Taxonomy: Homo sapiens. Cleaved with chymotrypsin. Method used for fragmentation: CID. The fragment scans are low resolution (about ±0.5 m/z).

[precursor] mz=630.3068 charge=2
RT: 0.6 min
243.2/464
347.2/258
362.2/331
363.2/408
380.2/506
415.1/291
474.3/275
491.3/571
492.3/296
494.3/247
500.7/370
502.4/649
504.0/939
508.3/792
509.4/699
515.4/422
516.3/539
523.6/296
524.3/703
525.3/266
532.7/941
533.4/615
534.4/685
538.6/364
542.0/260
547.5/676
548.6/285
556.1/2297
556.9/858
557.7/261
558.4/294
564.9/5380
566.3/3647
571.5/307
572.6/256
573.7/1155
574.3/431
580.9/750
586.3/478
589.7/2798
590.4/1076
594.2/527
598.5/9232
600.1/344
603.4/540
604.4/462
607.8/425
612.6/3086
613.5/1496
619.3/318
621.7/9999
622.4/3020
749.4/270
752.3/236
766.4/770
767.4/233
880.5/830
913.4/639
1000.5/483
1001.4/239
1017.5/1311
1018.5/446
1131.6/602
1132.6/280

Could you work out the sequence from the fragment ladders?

A precursor at m/z 630.3068 with charge 2+ means a neutral mass of 1258.599 Da.

y series, read from the C-terminus, starting from water plus a proton (19.018):
y? 347.2: +328.2 = an unresolved gap
y? 494.3: +147.1 = possibly F, or M(+15.99)
y? 752.3: +258.0 = possibly E + E
y? 880.5: +128.2 = K/Q
y? 1017.5: +137.0 = H
y? 1131.6: +114.1 = N
From: last y ion; to: whole peptide (MH+); difference: 128.0 = K/Q

Starting from a proton (1.007), the b series reads from the N-terminus:
b2 243.2: +242.2 = a gap that fits E + L/I, or K/Q + N (order open)
b3 380.2: +137.0 = H
b4 508.3: +128.1 = K/Q
b6 766.4: +258.1 = possibly E + E
b7 913.4: +147.0 = possibly F, or M(+15.99)
Gap from the last b ion to MH+ - H2O: 328.2 = an unresolved gap

The steps fix (K/Q)NH(K/Q)<gap 258.1><gap 147.0><gap 328.2>, where a mass stands for residues that they leave open.

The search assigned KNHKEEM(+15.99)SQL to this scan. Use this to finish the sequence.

258.1: EE, 258.085 by calculation
147.0: M(+15.99), 147.035 by calculation
328.2: SQL, 328.175 by calculation
Peptide mass: 1258.598 Da (calculated).

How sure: 99%
Explained peaks:
243.2 b2
347.2 y3
362.2 b3-H2O
363.2 b3-NH3
380.2 b3
491.3 b4-NH3
494.3 y4
508.3 b4
564.9 b9(2+)
566.3 y9(2+)
619.3 b5-H2O
621.7 precursor-H2O(2+)
749.4 b6-NH3
752.3 y6
766.4 b6
767.4 b6 13C
880.5 y7
913.4 b7
1017.5 y8
1018.5 y8 13C
1131.6 y9
1132.6 y9 13C